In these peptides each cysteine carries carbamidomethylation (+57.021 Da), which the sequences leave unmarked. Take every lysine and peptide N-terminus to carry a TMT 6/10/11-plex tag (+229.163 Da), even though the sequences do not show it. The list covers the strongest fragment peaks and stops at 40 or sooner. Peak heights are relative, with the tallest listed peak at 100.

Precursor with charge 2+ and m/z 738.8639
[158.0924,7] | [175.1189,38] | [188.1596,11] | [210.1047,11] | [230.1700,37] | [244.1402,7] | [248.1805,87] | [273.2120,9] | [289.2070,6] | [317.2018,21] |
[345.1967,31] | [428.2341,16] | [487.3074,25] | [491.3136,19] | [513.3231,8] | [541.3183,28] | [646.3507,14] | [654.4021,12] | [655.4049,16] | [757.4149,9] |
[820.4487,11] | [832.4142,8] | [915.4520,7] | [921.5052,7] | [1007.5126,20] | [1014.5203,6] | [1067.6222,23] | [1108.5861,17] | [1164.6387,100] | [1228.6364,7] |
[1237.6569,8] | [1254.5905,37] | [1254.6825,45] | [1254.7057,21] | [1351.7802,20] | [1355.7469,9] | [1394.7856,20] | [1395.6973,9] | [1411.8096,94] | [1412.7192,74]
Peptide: SNGWGTM[Oxidation]VSHR [toss-up]
Observed mass: 1475.713 Da
Identified fragments: {"y1-NH3": 158.09, "y1": 175.12, "whole tag": 230.17, "a1": 289.21, "b1": 317.20, "b6": 832.41, "b7-CH4SO": 915.45, "b8-CH4SO": 1014.52}

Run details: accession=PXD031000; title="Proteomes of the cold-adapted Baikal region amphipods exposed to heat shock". The sample: organism: Eulimnogammarus verrucosus; material: whole body; mixed conditions: heat shock (24.6 °C, 24 h), control 6 °C before and after exposition, pooled reference. The proteins were cleaved with trypsin. For these measurements the instrument was Q Exactive. Fragment m/z values are singly charged equivalents where a charge could be assigned, and as recorded otherwise.